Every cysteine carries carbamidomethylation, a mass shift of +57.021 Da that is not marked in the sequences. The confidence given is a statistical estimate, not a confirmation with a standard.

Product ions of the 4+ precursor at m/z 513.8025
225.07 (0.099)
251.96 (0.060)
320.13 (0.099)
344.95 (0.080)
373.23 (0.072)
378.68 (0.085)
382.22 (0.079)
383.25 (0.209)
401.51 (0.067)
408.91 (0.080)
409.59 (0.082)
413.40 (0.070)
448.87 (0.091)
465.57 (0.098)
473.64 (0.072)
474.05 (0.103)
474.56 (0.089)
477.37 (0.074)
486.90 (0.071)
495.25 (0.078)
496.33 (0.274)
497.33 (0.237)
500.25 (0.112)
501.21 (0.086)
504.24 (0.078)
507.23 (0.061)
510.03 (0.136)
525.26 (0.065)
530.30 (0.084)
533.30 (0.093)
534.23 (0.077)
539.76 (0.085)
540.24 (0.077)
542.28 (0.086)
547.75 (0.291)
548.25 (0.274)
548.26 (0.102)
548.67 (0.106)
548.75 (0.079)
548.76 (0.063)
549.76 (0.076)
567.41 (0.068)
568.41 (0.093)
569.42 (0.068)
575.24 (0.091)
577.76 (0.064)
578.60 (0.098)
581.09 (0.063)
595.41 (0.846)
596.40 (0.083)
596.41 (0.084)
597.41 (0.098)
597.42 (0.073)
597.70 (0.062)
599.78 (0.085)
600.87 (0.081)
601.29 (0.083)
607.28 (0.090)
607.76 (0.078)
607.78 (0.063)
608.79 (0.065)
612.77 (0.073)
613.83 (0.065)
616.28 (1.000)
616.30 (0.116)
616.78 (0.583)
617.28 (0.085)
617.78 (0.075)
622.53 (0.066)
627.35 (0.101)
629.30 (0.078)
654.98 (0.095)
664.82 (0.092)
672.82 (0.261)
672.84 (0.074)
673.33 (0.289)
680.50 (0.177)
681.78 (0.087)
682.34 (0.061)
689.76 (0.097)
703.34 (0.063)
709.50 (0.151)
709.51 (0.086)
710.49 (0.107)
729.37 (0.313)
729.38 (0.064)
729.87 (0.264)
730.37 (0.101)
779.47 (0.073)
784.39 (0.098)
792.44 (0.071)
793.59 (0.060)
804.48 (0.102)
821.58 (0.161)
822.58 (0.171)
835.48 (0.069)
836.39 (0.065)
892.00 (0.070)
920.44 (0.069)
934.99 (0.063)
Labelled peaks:
616.28,y9^2
595.41,b5
729.37,y11^2
547.75,y8^2
496.33,b4
672.82,y10^2
383.25,b3
821.58,b7
596.40,b5 isotope
892.00,y14^2
835.48,y13^2
Best hit: RIILVLIHSHNRYVYR
Estimated confidence: high
Modified residues: none
Molecular formula: C95H154N30O21
Calculated monoisotopic mass: 2051.1905 Da
Precursor mass error: -4.7 ppm
Intensity explained: 29%
Bonds covered: 7 of 15
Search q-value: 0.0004
Residues whose order the peaks leave open: R1-I2, S9-R16

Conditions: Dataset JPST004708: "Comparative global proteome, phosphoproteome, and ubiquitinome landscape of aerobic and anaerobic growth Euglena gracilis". Sample species: Euglena gracilis. Experimental condition: strain: NIES-48; material: cells; treatment: aerobic; medium: nitrogen-free modified Cramer-Myers medium pH 3.5; extract: K-epsilon-GG ubiquitin remnant peptide enrichment; method: timsTOF HT, 60 min gradient, DDA. The enzyme used for digestion was trypsin. MS2 resolution: low (0.5 m/z tolerance).